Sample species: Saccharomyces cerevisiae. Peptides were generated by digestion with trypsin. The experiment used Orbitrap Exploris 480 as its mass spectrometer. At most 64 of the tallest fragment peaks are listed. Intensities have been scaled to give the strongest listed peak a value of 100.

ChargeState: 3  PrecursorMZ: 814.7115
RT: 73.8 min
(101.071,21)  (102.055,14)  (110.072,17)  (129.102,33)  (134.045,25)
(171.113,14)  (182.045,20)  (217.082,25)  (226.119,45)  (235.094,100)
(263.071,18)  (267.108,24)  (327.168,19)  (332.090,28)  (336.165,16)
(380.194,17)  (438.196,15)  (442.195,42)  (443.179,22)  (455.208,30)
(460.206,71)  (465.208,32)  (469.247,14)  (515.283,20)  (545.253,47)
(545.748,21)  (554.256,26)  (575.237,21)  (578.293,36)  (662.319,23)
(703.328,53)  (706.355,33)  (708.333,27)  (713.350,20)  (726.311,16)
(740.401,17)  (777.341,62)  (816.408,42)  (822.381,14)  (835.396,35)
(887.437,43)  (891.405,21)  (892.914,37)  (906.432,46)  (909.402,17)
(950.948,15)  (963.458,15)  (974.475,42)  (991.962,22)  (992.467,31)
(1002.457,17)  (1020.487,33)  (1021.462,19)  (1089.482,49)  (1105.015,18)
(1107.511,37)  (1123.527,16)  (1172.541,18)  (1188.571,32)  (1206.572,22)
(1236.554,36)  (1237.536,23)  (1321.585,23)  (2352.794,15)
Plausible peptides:
- TPHEIQEANSVDM[+15.9949]SALKDPQTD 0.99
Modified residues: oxidation on M13; Molecular formula: C100H160N28O41S; Error: +4.5 ppm; Share of listed intensity explained: 72%; Backbone bonds with an ion: 18 of 21; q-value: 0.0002; Termini: one end was not made by the enzyme
Assigned peaks: 134.05: y1, 235.09: y2, 460.21: y4, 575.24: y5, 703.33: y6, 816.41: y7, 887.44: y8, 974.48: y9, 1236.55: y11, 336.17: b3, 465.21: b4, 578.29: b5, 706.36: b6, 835.40: b7, 906.43: b8, 1020.49: b9, 1107.51: b10, 554.26: b10++, 1206.57: b11, 1321.59: b12, 991.96: b18++, 217.08: y2-H2O, 442.20: y4-H2O, 443.18: y4-NH3, 1172.54: y11-CH4SO, 1002.46: b9-H2O, 1089.48: b10-H2O, 545.25: b10-H2O++, 545.75: b10-NH3++, 1188.57: b11-H2O, 726.31: b13-NH3++, 171.11: a2, 226.12: int(PQ), 263.07: int(DM[+15.9949]), 267.11: int(HE), 327.17: int(PQT), 380.19: int(HEI), 101.07: Imm-Q, 102.06: Imm-E, 110.07: Imm-H, 992.47: b18++ isotope